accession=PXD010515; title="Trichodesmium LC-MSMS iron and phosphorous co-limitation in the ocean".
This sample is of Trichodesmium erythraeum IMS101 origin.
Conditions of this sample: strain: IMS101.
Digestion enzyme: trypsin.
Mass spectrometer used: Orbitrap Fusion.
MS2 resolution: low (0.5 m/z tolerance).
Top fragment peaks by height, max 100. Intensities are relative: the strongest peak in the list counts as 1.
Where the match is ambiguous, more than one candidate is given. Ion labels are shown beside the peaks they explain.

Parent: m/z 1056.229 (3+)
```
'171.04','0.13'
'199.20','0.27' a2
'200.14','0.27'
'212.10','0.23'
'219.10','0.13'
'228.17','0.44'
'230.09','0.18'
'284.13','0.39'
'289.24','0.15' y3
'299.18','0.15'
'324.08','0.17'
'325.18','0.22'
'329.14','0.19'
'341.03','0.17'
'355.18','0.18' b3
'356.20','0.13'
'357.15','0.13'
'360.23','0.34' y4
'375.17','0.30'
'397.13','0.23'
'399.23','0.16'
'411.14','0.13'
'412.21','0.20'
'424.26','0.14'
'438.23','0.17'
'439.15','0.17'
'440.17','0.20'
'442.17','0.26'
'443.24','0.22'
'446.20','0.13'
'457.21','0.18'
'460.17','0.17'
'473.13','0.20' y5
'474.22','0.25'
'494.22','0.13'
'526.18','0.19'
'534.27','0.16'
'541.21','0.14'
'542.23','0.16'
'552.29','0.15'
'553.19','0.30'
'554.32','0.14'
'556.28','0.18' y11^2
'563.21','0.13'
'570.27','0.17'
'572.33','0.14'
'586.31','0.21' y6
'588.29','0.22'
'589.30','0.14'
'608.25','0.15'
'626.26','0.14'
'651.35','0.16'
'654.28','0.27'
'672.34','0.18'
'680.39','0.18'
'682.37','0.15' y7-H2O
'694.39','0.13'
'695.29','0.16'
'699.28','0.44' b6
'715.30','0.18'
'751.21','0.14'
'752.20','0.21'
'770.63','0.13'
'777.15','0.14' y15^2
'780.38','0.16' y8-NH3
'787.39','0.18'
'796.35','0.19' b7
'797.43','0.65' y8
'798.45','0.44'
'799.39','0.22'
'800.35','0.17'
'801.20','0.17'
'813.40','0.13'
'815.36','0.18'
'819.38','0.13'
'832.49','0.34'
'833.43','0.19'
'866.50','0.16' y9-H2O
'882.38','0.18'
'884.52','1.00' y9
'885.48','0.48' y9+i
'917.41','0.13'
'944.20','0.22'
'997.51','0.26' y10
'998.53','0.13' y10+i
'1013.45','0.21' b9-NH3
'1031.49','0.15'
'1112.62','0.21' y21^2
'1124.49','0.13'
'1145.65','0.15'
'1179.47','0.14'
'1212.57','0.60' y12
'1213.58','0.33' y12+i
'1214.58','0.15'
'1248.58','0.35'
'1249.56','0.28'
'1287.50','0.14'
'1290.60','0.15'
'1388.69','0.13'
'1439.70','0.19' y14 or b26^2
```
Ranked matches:
1. IIQDDNPFSQQVQTINITNLSPNLIAAAK (confidence 99%)
Monoisotopic mass: 3165.6670 Da
Bond coverage: 14 of 28
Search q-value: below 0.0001
Measured neutral mass: 3165.665 Da